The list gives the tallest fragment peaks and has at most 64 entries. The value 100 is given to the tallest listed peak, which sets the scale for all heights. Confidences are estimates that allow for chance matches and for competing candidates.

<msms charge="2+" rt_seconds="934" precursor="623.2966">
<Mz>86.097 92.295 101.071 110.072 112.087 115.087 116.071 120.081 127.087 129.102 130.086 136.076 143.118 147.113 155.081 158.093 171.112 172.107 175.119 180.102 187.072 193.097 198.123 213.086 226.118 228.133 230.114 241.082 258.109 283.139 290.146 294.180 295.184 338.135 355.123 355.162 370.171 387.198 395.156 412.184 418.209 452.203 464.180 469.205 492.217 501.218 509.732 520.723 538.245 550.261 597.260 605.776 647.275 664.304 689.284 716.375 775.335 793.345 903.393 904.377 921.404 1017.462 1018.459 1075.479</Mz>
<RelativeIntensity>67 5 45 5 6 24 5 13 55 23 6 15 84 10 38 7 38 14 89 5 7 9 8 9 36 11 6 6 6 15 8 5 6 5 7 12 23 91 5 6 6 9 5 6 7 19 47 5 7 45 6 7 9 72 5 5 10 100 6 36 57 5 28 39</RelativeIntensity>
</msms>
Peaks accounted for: 793.345: y6; 387.198: y3; 175.119: y1; 143.118: a2; 664.304: y5; 86.097: imm. L/I; 921.404: y7; 127.087: internal GP-CO; 509.732: y8++; 101.071: imm. Q; 550.261: y4; 1075.479: y9; 171.112: b2; 155.081: internal GP; 226.118: internal PQ; 904.377: y7-NH3; 1018.459: y8; 370.171: y3-NH3; 501.218: y8-NH3++; 283.139: internal GPQ; 136.076: imm. Y; 355.162: internal PQE; 228.133: b3; 775.335: y6-H2O; 647.275: y5-NH3; 452.203: y7-H2O++; 213.086: internal PD; 290.146: y2; 198.123: internal PQ-CO; 158.093: y1-NH3; 538.245: y9++; 903.393: y7-H2O; 258.109: internal QE; 230.114: internal QE-CO; 469.205: internal PQEN; 112.087: imm. R-NH3; 412.184: internal GPQE
Best hit: GLGPQENYPDR (confidence 99%)
Modifications: none
Theoretical neutral mass: 1244.5786 Da
Precursor mass error: +0.1 ppm
Intensity explained: 85%
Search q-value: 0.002
Precursor neutral mass: 1244.579 Da
Order not fixed by the main ion series: G1-L2

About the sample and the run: The protein sample was treated with trypsin for digestion. Fragmented by HCD.